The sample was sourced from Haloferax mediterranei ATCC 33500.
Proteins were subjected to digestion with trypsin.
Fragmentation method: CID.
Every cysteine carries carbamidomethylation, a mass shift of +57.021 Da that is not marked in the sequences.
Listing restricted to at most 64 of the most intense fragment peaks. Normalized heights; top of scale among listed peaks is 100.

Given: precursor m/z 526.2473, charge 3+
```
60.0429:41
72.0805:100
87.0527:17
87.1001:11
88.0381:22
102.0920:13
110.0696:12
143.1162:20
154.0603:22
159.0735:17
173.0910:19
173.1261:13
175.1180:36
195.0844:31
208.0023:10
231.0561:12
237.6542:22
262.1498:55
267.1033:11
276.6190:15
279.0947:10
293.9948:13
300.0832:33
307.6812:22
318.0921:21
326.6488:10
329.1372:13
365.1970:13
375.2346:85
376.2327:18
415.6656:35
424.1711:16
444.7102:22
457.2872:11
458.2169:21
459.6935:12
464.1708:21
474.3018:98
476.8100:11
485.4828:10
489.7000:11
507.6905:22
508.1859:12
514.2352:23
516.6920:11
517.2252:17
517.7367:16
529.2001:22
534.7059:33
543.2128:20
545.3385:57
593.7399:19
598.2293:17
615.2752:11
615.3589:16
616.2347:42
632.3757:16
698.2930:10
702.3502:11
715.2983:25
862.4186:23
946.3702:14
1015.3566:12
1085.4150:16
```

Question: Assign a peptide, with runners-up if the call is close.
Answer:
- EHGYEVDDSAVISR (99%)

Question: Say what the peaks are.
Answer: 60.0429 S immonium | 72.0805 V immonium | 88.0381 D immonium | 110.0696 H immonium | 175.1180 y1 | 237.6542 y4 2+ | 262.1498 y2 | 300.0832 int(DDS-H2O) | 307.6812 y6-H2O 2+ | 318.0921 int(DDS) | 365.1970 y7-H2O 2+ | 375.2346 y3 | 415.6656 b7 2+ | 464.1708 b8-H2O 2+ | 474.3018 y4 | 507.6905 b9-H2O 2+ | 516.6920 b9 2+ | 543.2128 b10-H2O 2+ | 545.3385 y5 | 598.2293 b5-H2O | 616.2347 b5 | 632.3757 y6 | 715.2983 b6 | 862.4186 y8 | 1085.4150 b10-H2O

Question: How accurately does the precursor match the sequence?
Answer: The deviation from the calculated m/z of 526.2461 is +2.3 ppm.

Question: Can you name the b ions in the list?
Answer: b5, b6, b7 and b9.